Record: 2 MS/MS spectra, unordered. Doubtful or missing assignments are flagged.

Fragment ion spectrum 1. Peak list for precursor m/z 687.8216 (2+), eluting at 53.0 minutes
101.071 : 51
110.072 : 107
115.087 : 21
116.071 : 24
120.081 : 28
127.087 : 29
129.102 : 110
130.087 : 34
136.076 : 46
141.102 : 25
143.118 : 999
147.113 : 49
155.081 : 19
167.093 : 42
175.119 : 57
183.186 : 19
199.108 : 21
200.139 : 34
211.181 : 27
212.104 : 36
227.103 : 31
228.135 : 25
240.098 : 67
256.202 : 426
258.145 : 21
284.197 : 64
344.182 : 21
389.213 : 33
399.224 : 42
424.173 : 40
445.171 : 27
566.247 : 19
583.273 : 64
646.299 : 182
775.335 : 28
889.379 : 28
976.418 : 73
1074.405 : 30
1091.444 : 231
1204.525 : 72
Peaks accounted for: 147.113: y1 | 389.213: y4 | 646.299: y6 | 775.335: y7 | 889.379: y8 | 976.418: y9 | 1091.444: y10 | 1204.525: y11 | 284.197: b2 | 399.224: b3 | 129.102: y1-H2O | 130.087: y1-NH3 | 258.145: y2-NH3 | 1074.405: y10-NH3 | 583.273: b5-NH3 | 143.118: a1 | 256.202: a2 | 199.108: int EP-CO | 227.103: int EP | 101.071: Imm-Q
Possible peptides: {"(+57.02)-ILDSNEPC(+57.02)GGQK": "85%"}
Backbone bonds with an ion: 8 of 11
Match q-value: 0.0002
Order taken from the database: P7-C8, G9-Q11

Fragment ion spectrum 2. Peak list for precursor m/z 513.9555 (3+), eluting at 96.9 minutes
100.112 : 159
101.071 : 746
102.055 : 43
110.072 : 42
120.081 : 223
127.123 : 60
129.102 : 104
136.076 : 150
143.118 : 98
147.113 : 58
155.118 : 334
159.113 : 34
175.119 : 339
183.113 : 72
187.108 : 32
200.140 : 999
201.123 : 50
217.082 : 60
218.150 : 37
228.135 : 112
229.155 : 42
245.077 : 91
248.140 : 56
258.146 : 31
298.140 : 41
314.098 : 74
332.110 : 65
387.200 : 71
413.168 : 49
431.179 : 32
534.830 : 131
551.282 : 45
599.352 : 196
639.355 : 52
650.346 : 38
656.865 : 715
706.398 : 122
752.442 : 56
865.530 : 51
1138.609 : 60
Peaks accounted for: 175.119: y1 | 387.200: y3 | 534.830: y9^2 | 599.352: y10^2 | 656.865: y11^2 | 706.398: y12^2 | 228.135: b2 | 639.355: y5-NH3 | 752.442: y6-NH3 | 865.530: y7-NH3 | 101.071: a1 | 200.140: a2 | 159.113: int SV-CO | 187.108: int SV | 217.082: int ES | 245.077: int DE | 314.098: int DES-H2O | 332.110: int DES | 431.179: int VDES | 102.055: Imm-E
Possible peptides: {"(+57.02)-AVDESVLLLRPDR": "80%"}

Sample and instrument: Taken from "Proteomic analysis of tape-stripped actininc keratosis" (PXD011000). Organism of origin: Homo sapiens. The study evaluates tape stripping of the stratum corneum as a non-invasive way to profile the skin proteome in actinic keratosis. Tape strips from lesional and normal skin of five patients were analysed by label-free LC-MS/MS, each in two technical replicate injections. Enzyme: trypsin. Precursors were fragmented using HCD; instrument: Q Exactive.